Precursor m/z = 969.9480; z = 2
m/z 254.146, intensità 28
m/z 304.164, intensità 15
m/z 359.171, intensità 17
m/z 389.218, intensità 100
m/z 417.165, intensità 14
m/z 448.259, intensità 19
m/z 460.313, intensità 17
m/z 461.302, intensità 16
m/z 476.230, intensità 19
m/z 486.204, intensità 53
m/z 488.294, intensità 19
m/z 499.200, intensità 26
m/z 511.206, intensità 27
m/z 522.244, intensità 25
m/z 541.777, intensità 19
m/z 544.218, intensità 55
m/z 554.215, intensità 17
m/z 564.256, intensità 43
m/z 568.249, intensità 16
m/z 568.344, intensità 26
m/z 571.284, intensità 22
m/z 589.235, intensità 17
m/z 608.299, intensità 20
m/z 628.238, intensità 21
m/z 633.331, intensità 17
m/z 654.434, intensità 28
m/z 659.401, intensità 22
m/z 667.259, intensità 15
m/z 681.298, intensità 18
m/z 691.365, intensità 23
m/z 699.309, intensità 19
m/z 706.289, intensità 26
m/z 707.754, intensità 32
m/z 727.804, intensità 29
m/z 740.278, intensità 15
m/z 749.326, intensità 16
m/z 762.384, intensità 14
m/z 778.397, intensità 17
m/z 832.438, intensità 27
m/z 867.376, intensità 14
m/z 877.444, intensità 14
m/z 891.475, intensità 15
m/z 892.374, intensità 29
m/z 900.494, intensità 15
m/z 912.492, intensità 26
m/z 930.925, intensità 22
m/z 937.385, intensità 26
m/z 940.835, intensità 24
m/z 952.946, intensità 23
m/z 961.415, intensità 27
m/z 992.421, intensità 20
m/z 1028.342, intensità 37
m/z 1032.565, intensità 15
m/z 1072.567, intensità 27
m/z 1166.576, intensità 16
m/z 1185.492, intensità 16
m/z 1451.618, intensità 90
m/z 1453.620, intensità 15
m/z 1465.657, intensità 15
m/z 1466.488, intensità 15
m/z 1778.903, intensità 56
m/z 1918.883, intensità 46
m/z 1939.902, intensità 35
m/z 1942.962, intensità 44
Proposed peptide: IFQVPSEVM[Oxidation]DDVMQER
Probability: 85%
Other contenders: IFQVPSEVMDDVM[Oxidation]QER (prob. 5%)
Molecular formula: C82H131N21O29S2; Calculated mass: 1937.8863 Da; Bonds covered: 5 of 15; From protein: Spermatogenesis-associated protein 19, mitochondrial (Spata19, Q9DAQ9); Residues: 111-126
Annotation (best match):
m/z 254.146, intensità 28 (?)
m/z 304.164, intensità 15 (y2)
m/z 359.171, intensità 17 (?)
m/z 389.218, intensità 100 (b3)
m/z 417.165, intensità 14 (?)
m/z 448.259, intensità 19 (?)
m/z 460.313, intensità 17 (?)
m/z 461.302, intensità 16 (?)
m/z 476.230, intensità 19 (?)
m/z 486.204, intensità 53 (?)
m/z 488.294, intensità 19 (b4)
m/z 499.200, intensità 26 (?)
m/z 511.206, intensità 27 (y8-H2O++)
m/z 522.244, intensità 25 (?)
m/z 541.777, intensità 19 (?)
m/z 544.218, intensità 55 (?)
m/z 554.215, intensità 17 (?)
m/z 564.256, intensità 43 (?)
m/z 568.249, intensità 16 (?)
m/z 568.344, intensità 26 (?)
m/z 571.284, intensità 22 (?)
m/z 589.235, intensità 17 (?)
m/z 608.299, intensità 20 (?)
m/z 628.238, intensità 21 (?)
m/z 633.331, intensità 17 (?)
m/z 654.434, intensità 28 (?)
m/z 659.401, intensità 22 (?)
m/z 667.259, intensità 15 (?)
m/z 681.298, intensità 18 (?)
m/z 691.365, intensità 23 (?)
m/z 699.309, intensità 19 (?)
m/z 706.289, intensità 26 (?)
m/z 707.754, intensità 32 (?)
m/z 727.804, intensità 29 (?)
m/z 740.278, intensità 15 (?)
m/z 749.326, intensità 16 (?)
m/z 762.384, intensità 14 (?)
m/z 778.397, intensità 17 (?)
m/z 832.438, intensità 27 (?)
m/z 867.376, intensità 14 (?)
m/z 877.444, intensità 14 (?)
m/z 891.475, intensità 15 (?)
m/z 892.374, intensità 29 (y7)
m/z 900.494, intensità 15 (b8)
m/z 912.492, intensità 26 (?)
m/z 930.925, intensità 22 (?)
m/z 937.385, intensità 26 (?)
m/z 940.835, intensità 24 (?)
m/z 952.946, intensità 23 (?)
m/z 961.415, intensità 27 (?)
m/z 992.421, intensità 20 (?)
m/z 1028.342, intensità 37 (?)
m/z 1032.565, intensità 15 (?)
m/z 1072.567, intensità 27 (?)
m/z 1166.576, intensità 16 (?)
m/z 1185.492, intensità 16 (?)
m/z 1451.618, intensità 90 (y12)
m/z 1453.620, intensità 15 (?)
m/z 1465.657, intensità 15 (?)
m/z 1466.488, intensità 15 (?)
m/z 1778.903, intensità 56 (?)
m/z 1918.883, intensità 46 (?)
m/z 1939.902, intensità 35 (?)
m/z 1942.962, intensità 44 (?)

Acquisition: Sample origin: Mus musculus. The digesting enzyme was trypsin. Run on timsTOF Pro. Fragments with a clear isotope pattern were recalculated as singly charged ions.